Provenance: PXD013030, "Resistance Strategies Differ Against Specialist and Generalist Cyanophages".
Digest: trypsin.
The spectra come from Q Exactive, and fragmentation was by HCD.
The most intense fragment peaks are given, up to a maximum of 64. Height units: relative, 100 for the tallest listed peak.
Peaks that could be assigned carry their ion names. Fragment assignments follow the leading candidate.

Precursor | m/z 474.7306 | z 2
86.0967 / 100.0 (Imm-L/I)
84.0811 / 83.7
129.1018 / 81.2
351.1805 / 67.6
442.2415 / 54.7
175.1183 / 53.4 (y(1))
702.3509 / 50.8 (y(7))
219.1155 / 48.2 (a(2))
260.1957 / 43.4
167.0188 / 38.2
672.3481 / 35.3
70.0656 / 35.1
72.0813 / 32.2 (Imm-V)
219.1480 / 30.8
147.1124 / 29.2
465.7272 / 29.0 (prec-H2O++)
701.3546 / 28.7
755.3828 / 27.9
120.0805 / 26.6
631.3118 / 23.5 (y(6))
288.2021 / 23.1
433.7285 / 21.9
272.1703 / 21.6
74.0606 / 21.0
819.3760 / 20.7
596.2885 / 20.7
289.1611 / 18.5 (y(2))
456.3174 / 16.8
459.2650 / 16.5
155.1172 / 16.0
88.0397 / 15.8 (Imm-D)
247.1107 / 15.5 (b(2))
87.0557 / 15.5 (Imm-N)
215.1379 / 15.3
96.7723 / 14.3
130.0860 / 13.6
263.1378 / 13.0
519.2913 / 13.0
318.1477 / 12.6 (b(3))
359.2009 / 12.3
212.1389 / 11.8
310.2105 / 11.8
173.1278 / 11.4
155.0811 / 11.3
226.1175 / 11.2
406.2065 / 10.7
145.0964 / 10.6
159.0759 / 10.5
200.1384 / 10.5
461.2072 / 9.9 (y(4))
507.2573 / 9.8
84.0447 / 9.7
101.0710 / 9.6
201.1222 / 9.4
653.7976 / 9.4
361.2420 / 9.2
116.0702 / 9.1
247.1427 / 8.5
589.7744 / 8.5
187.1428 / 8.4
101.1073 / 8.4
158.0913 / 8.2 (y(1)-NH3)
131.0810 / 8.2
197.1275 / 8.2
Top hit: M[+15.9949]VAGLGDNR - very high, 99%
PTMs: oxidation on M1
Calculated mass: 947.4495 Da
Mass error: -3.0 ppm
Measured neutral mass: 947.447 Da
Stretches of unproven order: M1-V2, G4-L5, G6-D7